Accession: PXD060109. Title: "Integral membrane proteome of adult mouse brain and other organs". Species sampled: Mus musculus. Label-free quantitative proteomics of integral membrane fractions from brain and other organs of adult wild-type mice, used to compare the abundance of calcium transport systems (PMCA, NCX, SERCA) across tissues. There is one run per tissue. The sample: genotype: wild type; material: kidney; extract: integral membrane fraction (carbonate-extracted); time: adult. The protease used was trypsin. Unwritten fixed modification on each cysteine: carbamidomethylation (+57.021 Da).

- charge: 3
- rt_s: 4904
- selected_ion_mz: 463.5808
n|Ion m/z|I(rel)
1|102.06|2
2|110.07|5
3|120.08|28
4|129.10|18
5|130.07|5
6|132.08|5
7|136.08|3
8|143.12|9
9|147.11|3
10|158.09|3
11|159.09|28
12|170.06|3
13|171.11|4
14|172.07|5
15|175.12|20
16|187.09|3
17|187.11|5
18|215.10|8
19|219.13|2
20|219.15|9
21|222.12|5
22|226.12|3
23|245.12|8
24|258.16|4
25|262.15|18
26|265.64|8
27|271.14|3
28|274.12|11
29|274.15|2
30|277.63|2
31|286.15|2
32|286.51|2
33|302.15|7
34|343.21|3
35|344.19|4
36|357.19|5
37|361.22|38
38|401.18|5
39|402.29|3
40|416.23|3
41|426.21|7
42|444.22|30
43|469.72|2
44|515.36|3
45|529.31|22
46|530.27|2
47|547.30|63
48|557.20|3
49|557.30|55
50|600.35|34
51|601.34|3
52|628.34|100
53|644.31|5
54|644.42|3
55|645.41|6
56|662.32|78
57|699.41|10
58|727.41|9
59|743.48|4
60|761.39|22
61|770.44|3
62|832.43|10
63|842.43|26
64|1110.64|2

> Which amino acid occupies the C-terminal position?
Arginine, R.

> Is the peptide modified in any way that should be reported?
No, none to report.

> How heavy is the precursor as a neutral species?
1387.721 Da, which is the difference m/z − 1.00728 multiplied by 3.

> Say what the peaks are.
imm. E = 102.06; int(AV-28) = 143.12; y1-17 = 158.09; imm. W = 159.09; int(AV) = 171.11; y1 = 175.12; int(VS) = 187.11; int(VD) = 215.10; y2-17 = 245.12; int(WV-28) = 258.16; y2 = 262.15; y4-17(2+) = 265.64; int(WV) = 286.15; y3-18 = 343.21; y3-17 = 344.19; b3 = 357.19; y3 = 361.22; int(VDW) = 401.18; a4 = 416.23; b4-18 = 426.21; b4 = 444.22; a5 = 529.31; y4-17 = 530.27; y4 = 547.30; b5 = 557.30; a6 = 600.35; b6 = 628.34; y5-18 = 644.31; y5 = 662.32; a7 = 699.41; b7 = 727.41; y6 = 761.39; y7 = 832.43; b8 = 842.43

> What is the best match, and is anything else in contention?
RAESLAVDWVSR
Probability: 99%

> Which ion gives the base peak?
Ion: b6. m/z: 628.34. Corresponds to the first 6 residues (RAESLA), charge 1+.

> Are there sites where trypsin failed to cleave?
1: after R1.

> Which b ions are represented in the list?
b3, b4, b5, b6, b7 and b8.